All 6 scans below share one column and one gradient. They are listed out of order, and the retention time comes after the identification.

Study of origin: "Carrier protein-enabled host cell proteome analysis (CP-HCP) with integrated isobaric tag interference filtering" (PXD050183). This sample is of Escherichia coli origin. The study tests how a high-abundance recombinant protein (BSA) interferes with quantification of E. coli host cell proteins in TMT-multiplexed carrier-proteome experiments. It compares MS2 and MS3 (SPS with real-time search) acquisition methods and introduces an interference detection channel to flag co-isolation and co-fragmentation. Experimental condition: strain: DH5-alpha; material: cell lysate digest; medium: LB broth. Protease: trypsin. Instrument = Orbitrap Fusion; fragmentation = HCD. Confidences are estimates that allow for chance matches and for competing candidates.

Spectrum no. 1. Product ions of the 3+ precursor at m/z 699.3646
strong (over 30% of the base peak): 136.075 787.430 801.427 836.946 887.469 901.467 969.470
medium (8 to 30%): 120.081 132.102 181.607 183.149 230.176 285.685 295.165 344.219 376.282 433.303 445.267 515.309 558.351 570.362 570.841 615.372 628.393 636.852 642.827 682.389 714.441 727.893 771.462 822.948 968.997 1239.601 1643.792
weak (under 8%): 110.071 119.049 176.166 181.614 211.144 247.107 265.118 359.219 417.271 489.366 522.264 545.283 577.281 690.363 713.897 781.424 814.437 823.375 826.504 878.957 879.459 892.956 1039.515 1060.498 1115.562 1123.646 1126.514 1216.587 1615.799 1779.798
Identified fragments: 132.102 y1 +L | 295.165 y2 +Y | 344.219 b1 +(tmt)-N | 445.267 b2 +T | 558.351 b3 +I | 615.372 b4 +G | 714.441 b5 +V | 771.462 b6 +G | 570.841 b9^2 +VNR | 727.893 b12^2 +PGC(cam) | 801.427 b13^2 +F | 836.946 b14^2 +A | 901.467 b15^2 +E | 1123.646 b9-NH3 | 892.956 b15-NH3^2 | 417.271 a2 | 120.081 imm(F) | 136.075 imm(Y)
Candidate: (tmt)-NTIGVGVNRPGC(cam)FAEYL (prob. 0.99)
Elution time: 81.8 minutes

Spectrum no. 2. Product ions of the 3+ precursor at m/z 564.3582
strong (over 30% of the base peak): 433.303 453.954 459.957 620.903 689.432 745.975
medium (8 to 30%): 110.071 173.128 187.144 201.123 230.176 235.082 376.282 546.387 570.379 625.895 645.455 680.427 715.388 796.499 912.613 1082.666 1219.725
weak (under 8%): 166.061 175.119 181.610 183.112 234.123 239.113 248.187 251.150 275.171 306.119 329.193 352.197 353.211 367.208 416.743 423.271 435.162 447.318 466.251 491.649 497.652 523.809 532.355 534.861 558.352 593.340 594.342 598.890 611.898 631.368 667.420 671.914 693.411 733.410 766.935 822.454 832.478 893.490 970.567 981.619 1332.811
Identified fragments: 376.282 y1 +K(tmt) | 433.303 y2 +G | 546.387 y3 +I | 645.455 y4 +V | 912.613 y7 +PGI | 534.861 y8^2 +R | 570.379 y9^2 +A | 620.903 y10^2 +T | 689.432 y11^2 +H | 459.957 y11^3 | 745.975 y12^2 +I | 497.652 y12^3 | 796.499 y13^2 +T | 201.123 b2 +VT | 523.809 b10^2 | 611.898 y10-H2O^2 | 680.427 y11-H2O^2 | 183.112 b2-H2O | 173.128 a2 | 558.352 precursor-H2O^3 | 239.113 HT internal | 251.150 IH internal | 329.193 TAR internal | 352.197 TIH internal | 466.251 HTAR internal | 110.071 imm(H)
Candidate: VTIHTARPGIVIGK(tmt) (prob. 0.99)
Elution time: 9.4 minutes

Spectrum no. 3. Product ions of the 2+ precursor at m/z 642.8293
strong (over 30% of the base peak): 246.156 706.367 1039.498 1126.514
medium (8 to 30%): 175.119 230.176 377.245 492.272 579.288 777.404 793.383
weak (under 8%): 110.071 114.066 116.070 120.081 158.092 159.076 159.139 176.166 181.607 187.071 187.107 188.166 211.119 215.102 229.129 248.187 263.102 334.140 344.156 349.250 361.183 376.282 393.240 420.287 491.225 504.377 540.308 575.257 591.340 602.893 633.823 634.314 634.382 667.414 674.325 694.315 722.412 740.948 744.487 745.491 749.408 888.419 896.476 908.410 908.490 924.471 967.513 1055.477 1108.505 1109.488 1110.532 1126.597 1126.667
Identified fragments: 175.119 y1 +R | 246.156 y2 +A | 361.183 y3 +D | 579.288 y5 +AF | 694.315 y6 +D | 793.383 y7 +V | 908.410 y8 +D | 377.245 b1 +(tmt)-F | 492.272 b2 +D | 591.340 b3 +V | 706.367 b4 +D | 777.404 b5 +A | 924.471 b6 +F | 1039.498 b7 +D | 1110.532 b8 +A | 158.092 y1-NH3 | 229.129 y2-NH3 | 344.156 y3-NH3 | 491.225 y4-NH3 | 349.250 a1 | 749.408 a5 | 896.476 a6 | 633.823 precursor-H2O^2 | 634.314 precursor-NH3^2 | 159.076 DA-CO internal | 187.071 DA internal | 187.107 DV-CO internal | 215.102 DV internal | 263.102 FD internal | 334.140 DAF internal | 120.081 imm(F)
Candidate: (tmt)-FDVDAFDAR (prob. 0.99)
Elution time: 35.2 minutes

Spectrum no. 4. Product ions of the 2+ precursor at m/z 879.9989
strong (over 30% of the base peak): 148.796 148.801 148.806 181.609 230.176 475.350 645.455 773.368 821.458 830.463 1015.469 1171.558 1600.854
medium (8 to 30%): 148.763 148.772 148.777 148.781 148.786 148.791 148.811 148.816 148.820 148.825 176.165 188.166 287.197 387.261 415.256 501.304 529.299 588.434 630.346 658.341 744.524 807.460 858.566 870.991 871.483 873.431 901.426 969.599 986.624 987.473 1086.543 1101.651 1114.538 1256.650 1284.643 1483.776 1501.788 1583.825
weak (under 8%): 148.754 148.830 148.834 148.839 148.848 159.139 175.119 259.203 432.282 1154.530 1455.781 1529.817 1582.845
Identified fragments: 475.350 y2 +K(tmt)V | 588.434 y3 +I | 645.455 y4 +G | 744.524 y5 +V | 858.566 y6 +N | 986.624 y7 +Q | 1101.651 y8 +D | 287.197 b1 +(tmt)-G | 415.256 b2 +Q | 529.299 b3 +N | 658.341 b4 +E | 773.368 b5 +D | 901.426 b6 +Q | 1015.469 b7 +N | 1114.538 b8 +V | 1171.558 b9 +G | 1284.643 b10 +I | 821.458 b11^2 +K(tmt) | 969.599 y7-NH3 | 1455.781 y11-NH3 | 1154.530 b9-NH3 | 259.203 a1 | 387.261 a2 | 501.304 a3 | 630.346 a4 | 873.431 a6 | 987.473 a7 | 1086.543 a8 | 1256.650 a10 | 870.991 precursor-H2O^2 | 871.483 precursor-NH3^2
Candidate: (tmt)-GQNEDQNVGIK(tmt)V (prob. 0.99)
Elution time: 11.9 minutes

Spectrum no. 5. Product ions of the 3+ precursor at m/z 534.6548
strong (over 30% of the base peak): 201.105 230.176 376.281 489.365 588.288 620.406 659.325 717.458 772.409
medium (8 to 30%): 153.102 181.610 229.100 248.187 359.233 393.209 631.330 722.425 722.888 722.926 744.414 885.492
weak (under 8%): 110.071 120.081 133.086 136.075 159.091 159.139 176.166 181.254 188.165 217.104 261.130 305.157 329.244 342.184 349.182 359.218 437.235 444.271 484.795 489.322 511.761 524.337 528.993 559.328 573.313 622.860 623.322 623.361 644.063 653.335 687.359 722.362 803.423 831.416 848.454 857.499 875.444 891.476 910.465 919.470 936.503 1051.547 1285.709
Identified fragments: 376.281 y1 +K(tmt) | 489.365 y2 +L | 620.406 y3 +M | 717.458 y4 +P | 359.233 y4^2 | 359.218 b1 +(tmt)-E | 588.288 b4 +GGD | 659.325 b5 +A | 772.409 b6 +L | 885.492 b7 +I | 631.330 a5 | 744.414 a6 | 857.499 a7 | 201.105 PM-CO internal | 229.100 PM internal
Candidate: (tmt)-EGGDALIPMLK(tmt) (prob. 0.99)
Elution time: 83.3 minutes

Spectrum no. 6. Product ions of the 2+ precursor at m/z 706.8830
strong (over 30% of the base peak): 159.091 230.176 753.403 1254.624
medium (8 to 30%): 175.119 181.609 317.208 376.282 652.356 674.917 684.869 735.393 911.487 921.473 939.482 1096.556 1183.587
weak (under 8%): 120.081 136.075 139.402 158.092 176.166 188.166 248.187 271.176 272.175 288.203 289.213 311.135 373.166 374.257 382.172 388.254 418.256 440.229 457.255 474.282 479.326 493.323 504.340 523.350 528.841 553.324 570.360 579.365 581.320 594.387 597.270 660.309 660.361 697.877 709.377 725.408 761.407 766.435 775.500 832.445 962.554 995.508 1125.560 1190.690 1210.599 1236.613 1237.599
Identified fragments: 175.119 y1 +R | 288.203 y2 +I | 474.282 y3 +W | 660.361 y4 +W | 761.407 y5 +T | 832.445 y6 +A | 995.508 y7 +Y | 1096.556 y8 +T | 652.356 b4 | 753.403 b5 +T | 939.482 b6 +W | 1125.560 b7 +W | 158.092 y1-NH3 | 271.176 y2-NH3 | 457.255 y3-NH3 | 735.393 b5-H2O | 921.473 b6-H2O | 911.487 a6 | 697.877 precursor-H2O^2 | 373.166 WW internal | 136.075 imm(Y) | 159.091 imm(W)
Candidate: (tmt)-STYATWWIR (prob. 0.99)
Elution time: 54.0 minutes